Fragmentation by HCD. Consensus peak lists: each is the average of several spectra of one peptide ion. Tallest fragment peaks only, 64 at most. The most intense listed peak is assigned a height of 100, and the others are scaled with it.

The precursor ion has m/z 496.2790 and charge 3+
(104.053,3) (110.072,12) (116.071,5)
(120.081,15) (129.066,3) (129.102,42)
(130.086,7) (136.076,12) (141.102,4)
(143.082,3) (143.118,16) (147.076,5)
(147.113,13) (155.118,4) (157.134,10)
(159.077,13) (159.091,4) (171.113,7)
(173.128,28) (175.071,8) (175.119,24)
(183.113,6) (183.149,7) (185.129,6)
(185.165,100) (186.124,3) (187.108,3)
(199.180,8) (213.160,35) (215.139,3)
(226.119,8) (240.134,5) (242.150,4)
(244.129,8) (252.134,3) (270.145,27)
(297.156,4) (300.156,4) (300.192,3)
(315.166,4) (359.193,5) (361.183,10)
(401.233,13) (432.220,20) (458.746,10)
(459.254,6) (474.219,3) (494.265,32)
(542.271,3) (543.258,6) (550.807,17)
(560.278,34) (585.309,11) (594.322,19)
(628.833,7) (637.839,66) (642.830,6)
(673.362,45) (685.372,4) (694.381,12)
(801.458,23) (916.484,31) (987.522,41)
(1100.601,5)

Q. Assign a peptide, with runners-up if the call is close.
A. VLSSIADKLQAGER 0.99

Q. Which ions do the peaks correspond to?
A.
mz,ion
175.119,y1+
361.183,y3+
432.220,y4+
560.278,y5+
673.362,y6+
801.458,y7+
401.233,y7++
916.484,y8+
458.746,y8++
987.522,y9+
494.265,y9++
1100.601,y10+
550.807,y10++
594.322,y11++
637.839,y12++
694.381,y13++
213.160,b2+
300.192,b3+
542.271,y5-H2O+
543.258,y5-NH3+
628.833,y12-H2O++
685.372,y13-H2O++
185.165,a2+
129.066,internal AG
147.076,internal SS-CO
157.134,internal IA-CO
175.071,internal SS
185.129,internal IA
242.150,internal LQ
244.129,internal DK
300.156,internal IAD
315.166,internal ADK
359.193,internal SSIA
459.254,y8++ isotope

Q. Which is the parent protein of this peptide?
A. Pantothenate synthetase (panC, P31663), residues 207 to 220.